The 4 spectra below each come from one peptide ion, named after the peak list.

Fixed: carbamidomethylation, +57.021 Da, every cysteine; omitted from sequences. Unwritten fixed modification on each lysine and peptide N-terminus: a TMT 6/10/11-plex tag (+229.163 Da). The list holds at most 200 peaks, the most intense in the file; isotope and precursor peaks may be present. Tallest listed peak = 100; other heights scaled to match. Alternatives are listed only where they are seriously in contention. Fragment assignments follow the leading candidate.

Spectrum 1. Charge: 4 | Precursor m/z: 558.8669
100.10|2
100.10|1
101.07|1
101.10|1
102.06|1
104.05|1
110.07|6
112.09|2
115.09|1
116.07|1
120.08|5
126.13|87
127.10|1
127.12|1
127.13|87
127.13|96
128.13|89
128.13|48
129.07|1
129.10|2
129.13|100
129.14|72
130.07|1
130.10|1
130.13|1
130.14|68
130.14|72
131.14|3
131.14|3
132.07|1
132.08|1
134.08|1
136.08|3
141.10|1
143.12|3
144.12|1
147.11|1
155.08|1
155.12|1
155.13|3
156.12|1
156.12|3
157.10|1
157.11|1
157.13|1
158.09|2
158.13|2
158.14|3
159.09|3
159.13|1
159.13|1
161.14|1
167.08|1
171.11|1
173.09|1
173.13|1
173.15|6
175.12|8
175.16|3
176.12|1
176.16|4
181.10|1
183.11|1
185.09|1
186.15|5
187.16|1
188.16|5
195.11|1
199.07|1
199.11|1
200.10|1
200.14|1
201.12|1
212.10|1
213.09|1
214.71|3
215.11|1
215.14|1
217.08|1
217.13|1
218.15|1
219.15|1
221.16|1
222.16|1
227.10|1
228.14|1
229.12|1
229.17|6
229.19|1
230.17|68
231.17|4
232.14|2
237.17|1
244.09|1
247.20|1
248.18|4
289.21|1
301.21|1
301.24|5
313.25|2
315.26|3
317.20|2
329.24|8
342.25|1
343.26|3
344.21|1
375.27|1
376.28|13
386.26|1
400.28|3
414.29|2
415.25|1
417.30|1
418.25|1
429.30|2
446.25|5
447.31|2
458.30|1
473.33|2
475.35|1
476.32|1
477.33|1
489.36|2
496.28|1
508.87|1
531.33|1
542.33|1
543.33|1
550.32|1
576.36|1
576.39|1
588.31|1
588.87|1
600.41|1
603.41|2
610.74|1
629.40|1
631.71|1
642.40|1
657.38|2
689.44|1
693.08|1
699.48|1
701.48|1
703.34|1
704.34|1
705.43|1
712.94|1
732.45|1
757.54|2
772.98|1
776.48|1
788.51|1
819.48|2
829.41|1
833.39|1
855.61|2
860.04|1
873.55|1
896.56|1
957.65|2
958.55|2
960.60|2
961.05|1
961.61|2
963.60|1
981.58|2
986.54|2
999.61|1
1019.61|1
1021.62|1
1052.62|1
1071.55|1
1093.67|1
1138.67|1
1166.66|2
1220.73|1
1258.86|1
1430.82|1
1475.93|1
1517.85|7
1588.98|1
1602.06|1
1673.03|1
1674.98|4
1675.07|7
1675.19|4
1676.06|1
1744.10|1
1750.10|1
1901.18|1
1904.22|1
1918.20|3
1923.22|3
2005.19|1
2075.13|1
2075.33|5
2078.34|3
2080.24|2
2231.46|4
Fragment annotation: 376.28 = y1 +K, 489.36 = y2 +L, 603.41 = y3 +N, 732.45 = y4 +E, 819.48 = y5 +S, 588.87 = y6^2 +K, 1475.93 = y9 +VTV, 1904.22 = y11 +AK, 329.24 = b1 +V, 400.28 = b2 +A, 757.54 = b3 +K, 957.65 = b5 +VT, 1744.10 = b10, 629.40 = y7-18^2, 301.24 = a1, 102.06 = E immonium, 230.17 = whole tag, 126.13 = reporter, 127.12 = reporter, 127.13 = reporter, 127.13 = reporter, 128.13 = reporter, 128.13 = reporter, 129.13 = reporter, 129.14 = reporter, 130.13 = reporter, 130.14 = reporter, 130.14 = reporter, 131.14 = reporter, 131.14 = reporter, 231.17 = whole tag isotope
Best hit: VAKVTVKSENLK
Posterior probability: 0.90
Mods: only the fixed ones | Calculated mass: 2231.4388 Da | Mass error: -0.1 ppm | Backbone bonds with an ion: 10 of 11 | Order not fixed by the main ion series: V4-T5

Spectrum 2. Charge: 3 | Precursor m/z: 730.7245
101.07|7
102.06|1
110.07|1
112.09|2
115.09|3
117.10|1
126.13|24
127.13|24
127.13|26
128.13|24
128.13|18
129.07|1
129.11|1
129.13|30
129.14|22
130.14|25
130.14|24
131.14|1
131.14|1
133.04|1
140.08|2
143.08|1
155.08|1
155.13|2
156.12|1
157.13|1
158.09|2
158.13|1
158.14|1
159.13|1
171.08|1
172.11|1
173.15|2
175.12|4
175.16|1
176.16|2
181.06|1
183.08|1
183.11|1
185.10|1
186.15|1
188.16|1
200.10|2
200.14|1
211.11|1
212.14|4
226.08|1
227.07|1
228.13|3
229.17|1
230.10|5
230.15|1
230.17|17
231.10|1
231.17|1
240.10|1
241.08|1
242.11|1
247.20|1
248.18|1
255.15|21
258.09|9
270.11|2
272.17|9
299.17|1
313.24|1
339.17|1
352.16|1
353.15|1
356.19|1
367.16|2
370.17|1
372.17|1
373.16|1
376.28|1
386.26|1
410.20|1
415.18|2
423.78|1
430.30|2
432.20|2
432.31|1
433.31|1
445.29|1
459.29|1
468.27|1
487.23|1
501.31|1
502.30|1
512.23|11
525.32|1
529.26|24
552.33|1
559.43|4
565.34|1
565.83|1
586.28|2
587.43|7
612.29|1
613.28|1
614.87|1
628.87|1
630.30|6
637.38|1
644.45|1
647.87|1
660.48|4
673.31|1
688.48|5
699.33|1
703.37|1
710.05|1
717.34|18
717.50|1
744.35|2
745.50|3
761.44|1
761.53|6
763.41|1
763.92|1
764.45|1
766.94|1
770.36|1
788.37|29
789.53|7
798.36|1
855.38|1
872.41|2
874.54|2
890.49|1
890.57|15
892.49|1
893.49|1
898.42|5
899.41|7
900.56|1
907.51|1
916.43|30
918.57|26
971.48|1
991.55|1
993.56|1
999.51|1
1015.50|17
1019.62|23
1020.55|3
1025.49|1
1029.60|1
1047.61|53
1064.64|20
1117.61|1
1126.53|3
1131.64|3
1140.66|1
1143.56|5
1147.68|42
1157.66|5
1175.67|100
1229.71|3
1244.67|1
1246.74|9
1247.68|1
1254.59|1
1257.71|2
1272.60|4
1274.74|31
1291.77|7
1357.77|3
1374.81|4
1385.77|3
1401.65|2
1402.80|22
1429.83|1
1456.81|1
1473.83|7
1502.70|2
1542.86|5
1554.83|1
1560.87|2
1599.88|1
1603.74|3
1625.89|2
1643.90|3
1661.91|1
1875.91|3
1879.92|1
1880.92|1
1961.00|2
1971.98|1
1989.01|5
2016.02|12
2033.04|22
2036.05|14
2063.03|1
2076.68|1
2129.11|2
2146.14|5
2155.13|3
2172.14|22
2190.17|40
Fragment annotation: 175.12 = y1 +R, 272.17 = y2 +P, 432.20 = y3 +C, 529.26 = y4 +P, 630.30 = y5 +T, 717.34 = y6 +S, 788.37 = y7 +A, 916.43 = y8 +Q, 1015.50 = y9 +V, 1143.56 = y10 +Q, 1272.60 = y11 +E, 1401.65 = y12 +E, 1502.70 = y13 +T, 1603.74 = y14 +T, 587.43 = b1 +K, 688.48 = b2 +T, 789.53 = b3 +T, 918.57 = b4 +E, 1047.61 = b5 +E, 1175.67 = b6 +Q, 1274.74 = b7 +V, 1402.80 = b8 +Q, 1473.83 = b9 +A, 1560.87 = b10 +S, 1661.91 = b11 +T, 158.09 = y1-17, 255.15 = y2-17, 415.18 = y3-17, 512.23 = y4-17, 612.29 = y5-18, 613.28 = y5-17, 699.33 = y6-18, 770.36 = y7-18, 898.42 = y8-18, 899.41 = y8-17, 1126.53 = y10-17, 1254.59 = y11-18, 386.26 = b3-18^2, 900.56 = b4-18, 1029.60 = b5-18, 1157.66 = b6-18, 1257.71 = b7-17, 628.87 = b7-18^2, 1385.77 = b8-17, 1456.81 = b9-17, 1542.86 = b10-18, 1643.90 = b11-18, 559.43 = a1, 660.48 = a2, 761.53 = a3, 890.57 = a4, 1019.62 = a5, 1147.68 = a6, 1246.74 = a7, 1374.81 = a8, 2190.17 = p, 172.11 = int QA-28, 200.10 = int QA, 200.14 = int QV-28, 228.13 = int QV, 230.10 = int PC-28, 231.10 = int TE, 258.09 = int PC, 299.17 = int VQA, 356.19 = int QVQ, 101.07 = Q immonium, 102.06 = E immonium, 112.09 = R-17 immonium, 129.11 = R immonium, 133.04 = C(cam) immonium, 230.17 = whole tag, 126.13 = reporter, 127.13 = reporter, 127.13 = reporter, 128.13 = reporter, 128.13 = reporter, 129.13 = reporter, 129.14 = reporter, 130.14 = reporter, 130.14 = reporter, 131.14 = reporter, 131.14 = reporter, 231.17 = whole tag isotope
Best hit: KTTEEQVQASTPCPR
Posterior probability: 0.99
Mods: only the fixed ones | Calculated mass: 2189.1516 Da | Mass error: +0.0 ppm | Backbone bonds with an ion: 14 of 14 | Order not fixed by the main ion series: none

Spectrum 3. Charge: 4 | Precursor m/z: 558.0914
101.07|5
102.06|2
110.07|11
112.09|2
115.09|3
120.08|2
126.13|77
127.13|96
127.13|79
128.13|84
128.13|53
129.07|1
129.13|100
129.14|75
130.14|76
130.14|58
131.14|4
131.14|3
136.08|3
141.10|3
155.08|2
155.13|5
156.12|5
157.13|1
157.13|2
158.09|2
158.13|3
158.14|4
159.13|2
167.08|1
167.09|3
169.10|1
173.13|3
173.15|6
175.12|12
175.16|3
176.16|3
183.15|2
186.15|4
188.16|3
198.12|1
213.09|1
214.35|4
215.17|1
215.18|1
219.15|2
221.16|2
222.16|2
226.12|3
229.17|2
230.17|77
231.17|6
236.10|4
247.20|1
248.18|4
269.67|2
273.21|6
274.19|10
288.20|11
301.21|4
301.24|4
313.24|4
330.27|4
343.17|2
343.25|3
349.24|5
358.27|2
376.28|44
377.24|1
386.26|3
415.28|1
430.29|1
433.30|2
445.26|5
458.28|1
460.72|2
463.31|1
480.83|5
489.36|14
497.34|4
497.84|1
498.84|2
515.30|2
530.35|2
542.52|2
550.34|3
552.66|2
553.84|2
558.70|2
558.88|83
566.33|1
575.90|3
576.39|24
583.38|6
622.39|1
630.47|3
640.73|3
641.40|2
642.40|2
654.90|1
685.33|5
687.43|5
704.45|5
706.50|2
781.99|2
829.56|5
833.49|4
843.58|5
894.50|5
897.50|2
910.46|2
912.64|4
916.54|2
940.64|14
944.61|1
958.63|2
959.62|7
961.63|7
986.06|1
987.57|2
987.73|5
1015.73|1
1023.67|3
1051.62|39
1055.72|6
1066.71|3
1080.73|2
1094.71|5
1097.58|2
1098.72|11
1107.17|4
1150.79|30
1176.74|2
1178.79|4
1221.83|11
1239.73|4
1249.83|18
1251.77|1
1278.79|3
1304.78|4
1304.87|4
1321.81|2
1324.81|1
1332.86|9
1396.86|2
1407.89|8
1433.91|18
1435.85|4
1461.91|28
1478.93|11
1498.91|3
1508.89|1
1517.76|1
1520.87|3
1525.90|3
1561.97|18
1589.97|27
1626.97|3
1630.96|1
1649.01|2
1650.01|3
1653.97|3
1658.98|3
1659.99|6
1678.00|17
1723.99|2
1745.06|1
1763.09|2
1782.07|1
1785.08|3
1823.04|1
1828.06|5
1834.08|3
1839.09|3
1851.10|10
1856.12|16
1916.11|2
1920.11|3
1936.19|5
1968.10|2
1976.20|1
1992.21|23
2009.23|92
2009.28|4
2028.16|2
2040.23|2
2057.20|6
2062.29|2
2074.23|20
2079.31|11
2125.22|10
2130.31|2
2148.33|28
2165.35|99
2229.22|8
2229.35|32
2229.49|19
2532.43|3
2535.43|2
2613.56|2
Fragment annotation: 376.28 = y1 +K, 489.36 = y2 +I, 576.39 = y3 +S, 704.45 = y4 +Q, 833.49 = y5 +E, 301.21 = b1 +A, 1015.73 = b3 +KK, 1178.79 = b4 +Y, 1249.83 = b5 +A, 1396.86 = b6 +M(ox), 1525.90 = b7 +E, 1653.97 = b8 +Q, 358.27 = y1-18, 687.43 = y4-17, 916.54 = y6-64, 987.57 = y7-64, 1332.86 = b6-64, 1461.91 = b7-64, 1589.97 = b8-64, 273.21 = a1, 630.47 = a2, 987.73 = a3, 1150.79 = a4, 1221.83 = a5, 553.84 = p-17^4, 2229.35 = p, 101.07 = Q immonium, 102.06 = E immonium, 136.08 = Y immonium, 230.17 = whole tag, 126.13 = reporter, 127.13 = reporter, 127.13 = reporter, 128.13 = reporter, 128.13 = reporter, 129.13 = reporter, 129.14 = reporter, 130.14 = reporter, 130.14 = reporter, 131.14 = reporter, 131.14 = reporter, 231.17 = whole tag isotope
Best hit: AKKYAM(ox)EQSIK
Posterior probability: 0.90
Mods: oxidation on M6 | Calculated mass: 2228.3374 Da | Mass error: -0.4 ppm | Backbone bonds with an ion: 9 of 10 | Order not fixed by the main ion series: none

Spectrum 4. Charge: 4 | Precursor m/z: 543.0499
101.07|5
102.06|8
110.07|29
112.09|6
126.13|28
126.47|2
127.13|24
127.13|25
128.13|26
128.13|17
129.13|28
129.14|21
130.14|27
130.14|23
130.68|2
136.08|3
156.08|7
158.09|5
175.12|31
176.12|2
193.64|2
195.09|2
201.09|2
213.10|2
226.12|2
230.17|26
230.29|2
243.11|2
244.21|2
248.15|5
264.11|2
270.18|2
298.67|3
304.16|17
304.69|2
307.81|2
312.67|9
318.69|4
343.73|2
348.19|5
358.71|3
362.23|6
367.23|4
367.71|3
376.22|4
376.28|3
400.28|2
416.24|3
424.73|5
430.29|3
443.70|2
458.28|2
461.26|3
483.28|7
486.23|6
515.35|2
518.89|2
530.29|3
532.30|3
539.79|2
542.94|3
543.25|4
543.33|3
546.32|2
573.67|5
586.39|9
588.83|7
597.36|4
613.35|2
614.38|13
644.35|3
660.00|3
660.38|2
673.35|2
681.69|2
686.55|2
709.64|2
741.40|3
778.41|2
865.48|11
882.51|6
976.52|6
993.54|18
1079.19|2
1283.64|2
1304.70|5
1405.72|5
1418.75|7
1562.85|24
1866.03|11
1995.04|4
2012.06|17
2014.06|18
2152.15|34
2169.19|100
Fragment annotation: 175.12 = y1 +R, 304.16 = y2 +E, 588.83 = y8^2, 1304.70 = y9 +Q, 1418.75 = y10 +N, 778.41 = y11^2 +H, 193.64 = b1^2 +R, 614.38 = b3 +VE, 376.22 = b4^2 +H, 865.48 = b5 +N, 993.54 = b6 +Q, 1866.03 = b12, 158.09 = y1-17, 530.29 = y7-18^2, 644.35 = y9-17^2, 597.36 = b3-17, 367.71 = b4-17^2, 424.73 = b5-17^2, 976.52 = b6-17, 586.39 = a3, 2169.19 = p, 101.07 = Q immonium, 102.06 = E immonium, 110.07 = H immonium, 112.09 = R-17 immonium, 230.17 = whole tag, 126.13 = reporter, 127.13 = reporter, 127.13 = reporter, 128.13 = reporter, 128.13 = reporter, 129.13 = reporter, 129.14 = reporter, 130.14 = reporter, 130.14 = reporter, 176.12 = y1 isotope
Best hit: RVEHNQVGEKTEER
Posterior probability: 0.99
Mods: only the fixed ones | Calculated mass: 2168.1704 Da | Mass error: +0.1 ppm | Backbone bonds with an ion: 7 of 13 | Order not fixed by the main ion series: V2-E3, V7-E12

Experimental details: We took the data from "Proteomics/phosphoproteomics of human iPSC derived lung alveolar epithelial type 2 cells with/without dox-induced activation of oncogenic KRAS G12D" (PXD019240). The material is from Homo sapiens. Tryptic digestion, TMT 10-plex labelling of eight samples, pooling, basic reversed-phase HPLC into 12 fractions; each fraction analysed directly for proteome and after phosphopeptide enrichment; HCD on Q Exactive HF-X; MaxQuant/Andromeda peak lists. Peptides were generated by digestion with trypsin. For these measurements the instrument was Q Exactive HF-X. Fragments with a clear isotope pattern were recalculated as singly charged ions.